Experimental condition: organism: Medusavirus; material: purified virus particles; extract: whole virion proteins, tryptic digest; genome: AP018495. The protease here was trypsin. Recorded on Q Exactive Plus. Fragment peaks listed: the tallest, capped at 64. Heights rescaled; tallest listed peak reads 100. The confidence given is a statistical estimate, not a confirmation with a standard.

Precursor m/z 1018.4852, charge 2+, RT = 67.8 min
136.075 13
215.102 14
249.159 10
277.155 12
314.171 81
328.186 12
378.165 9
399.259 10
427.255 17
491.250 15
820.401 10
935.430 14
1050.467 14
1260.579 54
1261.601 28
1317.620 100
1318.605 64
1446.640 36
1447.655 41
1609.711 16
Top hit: VDVLYEGPLDDEC[Carbamidomethyl]ATAIR (confident)
Modifications: carbamidomethylation on C13
Chemical formula: C87H138N22O32S
Error: -0.5 ppm
Explained intensity: 82%
Backbone bonds with an ion: 9 of 17
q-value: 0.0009
Annotated peaks: 136.08 immonium Y, 215.10 b2, 249.16 internal-LY-CO, 277.16 internal-LY, 314.17 b3, 328.19 internal-DVL, 399.26 a4, 427.26 b4, 491.25 internal-DVLY, 820.40 y7, 935.43 y8, 1050.47 y9, 1260.58 y11, 1317.62 y12, 1446.64 y13, 1447.66 y13 isotope, 1609.71 y14